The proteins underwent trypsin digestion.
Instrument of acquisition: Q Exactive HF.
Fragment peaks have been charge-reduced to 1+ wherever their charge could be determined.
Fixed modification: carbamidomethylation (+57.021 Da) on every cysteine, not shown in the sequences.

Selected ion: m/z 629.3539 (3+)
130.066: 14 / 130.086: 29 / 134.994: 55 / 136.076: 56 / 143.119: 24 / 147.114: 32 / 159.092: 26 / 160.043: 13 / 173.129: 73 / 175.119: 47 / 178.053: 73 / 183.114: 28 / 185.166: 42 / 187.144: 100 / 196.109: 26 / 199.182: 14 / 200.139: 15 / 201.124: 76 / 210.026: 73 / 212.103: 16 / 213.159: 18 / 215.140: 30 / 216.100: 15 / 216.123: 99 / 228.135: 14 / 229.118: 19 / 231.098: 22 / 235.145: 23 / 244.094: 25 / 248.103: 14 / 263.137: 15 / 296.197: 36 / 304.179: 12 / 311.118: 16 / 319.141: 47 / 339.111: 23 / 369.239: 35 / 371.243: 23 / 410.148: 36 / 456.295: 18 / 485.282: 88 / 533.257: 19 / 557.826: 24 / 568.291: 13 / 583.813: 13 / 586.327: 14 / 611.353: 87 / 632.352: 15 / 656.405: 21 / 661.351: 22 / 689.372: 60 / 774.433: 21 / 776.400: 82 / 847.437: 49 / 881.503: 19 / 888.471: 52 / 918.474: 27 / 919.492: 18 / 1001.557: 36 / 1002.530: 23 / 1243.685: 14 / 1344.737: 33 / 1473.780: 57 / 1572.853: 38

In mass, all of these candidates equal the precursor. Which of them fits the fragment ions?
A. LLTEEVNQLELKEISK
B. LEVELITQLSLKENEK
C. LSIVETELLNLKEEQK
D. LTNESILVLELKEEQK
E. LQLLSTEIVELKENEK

LSIVETELLNLKEEQK (C). Matches (b and y ions) = 1 for A, 2 for B, 12 for C, 5 for D and 2 for E.

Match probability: 99%
Marked peaks:
130.086 y1-17
147.114 y1
173.129 a2
183.114 b2-18
201.124 b2
296.197 b3-18
533.257 y4
557.826 y9^2
661.351 y5
774.433 y6
888.471 y7
1001.557 y8
1243.685 y10
1344.737 y11
1473.780 y12
1572.853 y13